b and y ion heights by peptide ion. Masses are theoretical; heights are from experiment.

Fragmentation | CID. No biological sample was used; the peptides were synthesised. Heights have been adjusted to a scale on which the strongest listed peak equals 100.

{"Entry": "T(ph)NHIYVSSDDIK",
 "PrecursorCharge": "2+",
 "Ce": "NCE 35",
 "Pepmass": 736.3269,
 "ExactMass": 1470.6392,
 "ms2": [[1325.54, 8, "b11"], [1212.46, 21, "b10"], [1176.59, 5, "y10"], [1097.43, 10, "b9"], [1039.53, 71, "y9"], [982.40, 2, "b8"], [926.45, 100, "y8"], [895.37, 3, "b7"], [808.34, 17, "b6"], [763.38, 37, "y7"], [709.27, 12, "b5"], [664.31, 61, "y6"], [663.27, 1, "b11++"], [645.82, 51, "y11++"], [606.73, 1, "b10++"], [588.80, 70, "y10++"], [577.28, 16, "y5"], [546.21, 15, "b4"], [491.71, 2, "b8++"], [490.25, 6, "y4"], [448.19, 66, "b7++"], [433.12, 9, "b3"], [404.67, 1, "b6++"], [375.22, 16, "y3"], [260.20, 54, "y2"]]}

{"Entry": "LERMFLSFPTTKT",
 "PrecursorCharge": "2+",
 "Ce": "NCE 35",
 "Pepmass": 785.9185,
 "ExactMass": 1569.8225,
 "ms2": [[1323.68, 24, "b11"], [1222.63, 19, "b10"], [1172.60, 3, "y10"], [1121.58, 1, "b9"], [1041.56, 2, "y9"], [1024.53, 100, "b8"], [894.49, 3, "y8"], [877.46, 20, "b7"], [790.43, 9, "b6"], [729.38, 2, "y12++"], [726.39, 11, "b12++"], [694.38, 8, "y6"], [677.34, 10, "b5"], [664.86, 12, "y11++"], [662.34, 3, "b11++"], [561.29, 1, "b9++"], [547.31, 28, "y5"], [530.28, 3, "b4"], [512.77, 1, "b8++"], [450.26, 1, "y4"], [399.24, 3, "b3"], [349.21, 3, "y3"], [248.16, 2, "y2"]]}

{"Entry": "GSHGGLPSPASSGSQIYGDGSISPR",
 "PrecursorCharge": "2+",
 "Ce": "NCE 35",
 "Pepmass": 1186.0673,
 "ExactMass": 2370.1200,
 "ms2": [[1975.97, 2, "y20"], [1862.89, 100, "y19"], [1812.81, 2, "b20"], [1765.84, 6, "y18"], [1755.79, 48, "b19"], [1678.80, 45, "y17"], [1640.77, 2, "b18"], [1583.74, 20, "b17"], [1581.75, 3, "y16"], [1510.71, 23, "y15"], [1423.68, 17, "y14"], [1420.68, 21, "b16"], [1336.65, 20, "y13"], [1307.60, 8, "b15"], [1279.63, 7, "y12"], [1192.60, 2, "y11"], [1157.56, 6, "y24++"], [1114.04, 84, "y23++"], [1092.51, 5, "b13"], [1064.54, 15, "y10"], [1045.51, 25, "y22++"], [1035.49, 8, "b12"], [1017.00, 9, "y21++"], [1006.97, 2, "b22++"], [988.49, 4, "y20++"], [951.45, 41, "y9"], [950.43, 2, "b21++"], [948.45, 7, "b11"], [931.95, 20, "y19++"], [883.42, 1, "y18++"], [878.40, 1, "b19++"], [861.42, 11, "b10"], [839.91, 9, "y17++"], [790.38, 2, "b9"], [788.39, 28, "y8"], [731.37, 6, "y7"], [712.34, 1, "y14++"], [693.33, 15, "b8"], [616.34, 86, "y6"], [606.30, 2, "b7"], [559.32, 2, "y5"], [509.25, 48, "b6"], [472.29, 3, "y4"], [396.16, 3, "b5"], [359.20, 8, "y3"], [339.14, 1, "b4"]]}

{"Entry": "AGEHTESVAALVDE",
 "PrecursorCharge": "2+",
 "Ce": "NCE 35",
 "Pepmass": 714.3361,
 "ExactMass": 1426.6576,
 "ms2": [[1165.58, 13, "b12"], [1066.52, 21, "b11"], [953.43, 22, "b10"], [882.40, 9, "b9"], [811.36, 7, "b8"], [678.82, 3, "y13++"], [650.31, 3, "y12++"], [640.81, 14, "b13++"], [625.26, 6, "b6"], [617.31, 7, "y6"], [583.30, 100, "b12++"], [546.28, 4, "y5"], [533.76, 37, "b11++"], [477.22, 7, "b10++"], [475.24, 8, "y4"], [441.70, 8, "b9++"], [395.17, 1, "b4"], [362.16, 6, "y3"], [263.09, 6, "y2"]]}

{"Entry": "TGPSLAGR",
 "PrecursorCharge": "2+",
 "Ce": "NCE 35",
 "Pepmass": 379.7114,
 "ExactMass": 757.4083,
 "ms2": [[657.37, 2, "y7"], [600.35, 9, "y6"], [503.29, 5, "y5"], [456.25, 4, "b5"], [416.26, 6, "y4"], [343.16, 1, "b4"], [329.19, 5, "y7++"], [303.18, 12, "y3"], [300.68, 100, "y6++"], [232.14, 3, "y2"], [159.08, 3, "b2"]]}

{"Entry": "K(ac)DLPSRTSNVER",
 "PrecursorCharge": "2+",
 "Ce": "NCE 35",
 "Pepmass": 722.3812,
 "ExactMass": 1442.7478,
 "ms2": [[1269.64, 11, "b11"], [1140.60, 2, "b10"], [1041.53, 2, "b9"], [927.49, 1, "b8"], [705.35, 5, "y6"], [637.33, 3, "y11++"], [604.30, 1, "y5"], [579.81, 100, "y10++"], [570.80, 9, "b10++"], [523.27, 4, "y9++"], [517.27, 1, "y4"], [399.22, 3, "b3"], [286.14, 2, "b2"]]}

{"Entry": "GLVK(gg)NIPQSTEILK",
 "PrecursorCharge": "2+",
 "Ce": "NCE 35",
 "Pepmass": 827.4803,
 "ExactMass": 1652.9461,
 "ms2": [[1507.85, 4, "b13"], [1394.76, 4, "b12"], [1384.78, 2, "y11"], [1281.68, 2, "b11"], [1152.64, 1, "b10"], [1142.64, 21, "y10"], [1051.59, 2, "b9"], [1028.60, 13, "y9"], [964.56, 2, "b8"], [915.51, 100, "y8"], [818.46, 6, "y7"], [798.97, 3, "y13++"], [754.43, 1, "b13++"], [742.43, 15, "y12++"], [739.45, 44, "b6"], [697.89, 1, "b12++"], [692.89, 21, "y11++"], [690.40, 4, "y6"], [626.36, 4, "b5"], [603.37, 2, "y5"], [512.32, 8, "b4"], [502.32, 1, "y4"], [373.28, 1, "y3"], [260.20, 1, "y2"]]}

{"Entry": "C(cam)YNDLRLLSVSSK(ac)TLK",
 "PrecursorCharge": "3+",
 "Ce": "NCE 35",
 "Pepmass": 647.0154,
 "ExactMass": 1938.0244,
 "ms2": [[1234.62, 3, "b10"], [1135.56, 4, "b9"], [1117.68, 5, "y10"], [1048.52, 11, "b8"], [1004.60, 7, "y9"], [935.44, 14, "b7"], [896.97, 10, "b15++"], [891.51, 88, "y8"], [890.00, 7, "y15++"], [840.42, 9, "b14++"], [822.36, 13, "b6"], [808.47, 100, "y14++"], [804.48, 34, "y7"], [789.90, 20, "b13++"], [751.45, 24, "y13++"], [705.41, 75, "y6"], [704.85, 6, "b12++"], [693.94, 66, "y12++"], [666.26, 3, "b5"], [661.33, 13, "b11++"], [637.40, 88, "y11++"], [618.38, 89, "y5"], [617.82, 11, "b10++"], [568.28, 26, "b9++"], [559.34, 25, "y10++"], [553.17, 31, "b4"], [531.35, 14, "y4"], [524.77, 40, "b8++"], [502.80, 9, "y9++"], [468.22, 36, "b7++"], [446.26, 4, "y8++"], [438.14, 4, "b3"], [411.68, 17, "b6++"], [402.74, 10, "y7++"], [361.24, 6, "y3"], [353.21, 3, "y6++"], [324.10, 12, "b2"], [309.69, 3, "y5++"], [260.20, 6, "y2"]]}

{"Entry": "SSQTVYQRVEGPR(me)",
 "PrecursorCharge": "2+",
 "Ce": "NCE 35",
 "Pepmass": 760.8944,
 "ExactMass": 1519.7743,
 "ms2": [[1332.65, 7, "b12"], [1235.60, 7, "b11"], [1218.66, 1, "y10"], [1178.58, 100, "b10"], [1049.54, 9, "b9"], [1018.54, 4, "y8"], [950.47, 10, "b8"], [855.48, 2, "y7"], [727.42, 7, "y6"], [717.38, 9, "y12++"], [673.86, 6, "y11++"], [666.83, 3, "b12++"], [666.31, 4, "b6"], [618.30, 1, "b11++"], [609.83, 7, "y10++"], [589.79, 2, "b10++"], [571.32, 13, "y5"], [559.31, 6, "y9++"], [509.78, 3, "y8++"], [503.25, 4, "b5"], [475.74, 1, "b8++"], [472.25, 7, "y4"], [428.24, 2, "y7++"], [404.18, 7, "b4"], [343.21, 54, "y3"], [303.13, 3, "b3"], [286.19, 4, "y2"]]}

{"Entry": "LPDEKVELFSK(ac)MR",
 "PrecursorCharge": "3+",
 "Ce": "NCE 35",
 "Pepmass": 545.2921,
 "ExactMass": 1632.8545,
 "ms2": [[952.49, 4, "y7"], [924.50, 5, "b8"], [823.45, 5, "y6"], [811.42, 5, "b7"], [760.89, 100, "y12++"], [730.38, 4, "b12++"], [712.37, 63, "y11++"], [710.37, 26, "y5"], [682.38, 2, "b6"], [664.86, 4, "b11++"], [654.85, 9, "y10++"], [590.33, 2, "y9++"], [583.31, 2, "b5"], [563.30, 35, "y4"], [536.29, 19, "b9++"], [526.28, 4, "y8++"], [476.26, 11, "y3"], [462.76, 9, "b8++"], [412.23, 2, "y6++"], [406.21, 5, "b7++"], [355.69, 9, "y5++"], [341.69, 2, "b6++"], [306.16, 5, "y2"], [282.15, 4, "y4++"], [211.14, 4, "b2"], [175.12, 2, "y1"]]}

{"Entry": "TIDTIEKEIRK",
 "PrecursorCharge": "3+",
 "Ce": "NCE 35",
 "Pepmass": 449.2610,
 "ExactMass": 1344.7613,
 "ms2": [[622.86, 3, "y10++"], [566.32, 100, "y9++"], [508.81, 5, "y8++"], [431.21, 4, "b4"], [416.30, 1, "y3"], [215.14, 5, "b2"]]}

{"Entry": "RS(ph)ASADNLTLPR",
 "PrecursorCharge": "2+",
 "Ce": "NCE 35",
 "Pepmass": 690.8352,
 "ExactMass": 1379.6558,
 "ms2": [[1224.56, 8, "y11"], [1206.55, 13, "b11"], [1109.50, 22, "b10"], [1057.56, 36, "y10"], [996.41, 3, "b9"], [986.53, 25, "y9"], [899.49, 26, "y8"], [895.37, 7, "b8"], [828.46, 16, "y7"], [782.28, 4, "b7"], [713.43, 100, "y6"], [668.24, 86, "b6"], [612.78, 14, "y11++"], [599.39, 17, "y5"], [555.25, 7, "b10++"], [553.21, 8, "b5"], [529.29, 13, "y10++"], [498.71, 16, "b9++"], [493.77, 7, "y9++"], [486.30, 18, "y4"], [482.18, 6, "b4"], [450.25, 7, "y8++"], [448.19, 3, "b8++"], [395.14, 8, "b3"], [385.26, 24, "y3"], [357.22, 5, "y6++"], [334.62, 2, "b6++"], [324.11, 21, "b2"], [272.17, 41, "y2"]]}

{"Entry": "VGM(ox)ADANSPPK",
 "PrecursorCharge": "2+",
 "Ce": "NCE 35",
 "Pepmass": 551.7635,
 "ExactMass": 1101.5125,
 "ms2": [[1003.45, 7, "y10"], [956.41, 3, "b10"], [946.43, 9, "y9"], [859.36, 5, "b9"], [799.39, 52, "y8"], [762.31, 17, "b8"], [728.36, 41, "y7"], [675.28, 5, "b7"], [613.33, 27, "y6"], [561.23, 2, "b6"], [542.29, 100, "y5"], [502.23, 52, "y10++"], [490.20, 17, "b5"], [473.72, 62, "y9++"], [428.25, 16, "y4"], [400.20, 5, "y8++"], [375.17, 9, "b4"], [341.22, 48, "y3"], [307.17, 1, "y6++"], [304.13, 14, "b3"], [244.17, 13, "y2"]]}